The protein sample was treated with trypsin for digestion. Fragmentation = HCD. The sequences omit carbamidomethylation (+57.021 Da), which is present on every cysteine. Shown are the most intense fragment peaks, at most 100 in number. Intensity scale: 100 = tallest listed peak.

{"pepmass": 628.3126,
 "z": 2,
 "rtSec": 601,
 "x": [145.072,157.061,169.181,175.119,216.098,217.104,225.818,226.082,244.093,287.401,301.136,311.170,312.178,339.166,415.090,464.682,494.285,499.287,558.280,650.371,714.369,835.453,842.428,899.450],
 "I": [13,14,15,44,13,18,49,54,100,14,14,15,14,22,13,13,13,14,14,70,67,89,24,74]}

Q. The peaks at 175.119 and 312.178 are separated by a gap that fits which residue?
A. The difference is 137.059, which corresponds to histidine (H), residue mass 137.059.

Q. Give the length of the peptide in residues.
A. Number of residues: 11.

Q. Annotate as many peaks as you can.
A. 175.119: y1+, 216.098: a2+, 226.082: b2-H2O+, 244.093: b2+, 312.178: y2+, 339.166: b3-H2O+, 494.285: y4-CH4SO+, 558.280: y4+, 650.371: y6-CH4SO+, 714.369: y6+, 835.453: y8-CH4SO+, 842.428: y7+, 899.450: y8+

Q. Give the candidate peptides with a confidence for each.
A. ENLGQGVM[Oxidation]VHR - high

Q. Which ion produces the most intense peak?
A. The ion b2+ gives the peak at m/z 244.093; it corresponds to the first 2 residues (EN), charge 1+.

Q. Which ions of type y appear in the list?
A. y1, y2, y4, y6, y7 and y8.

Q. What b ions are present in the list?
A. b2.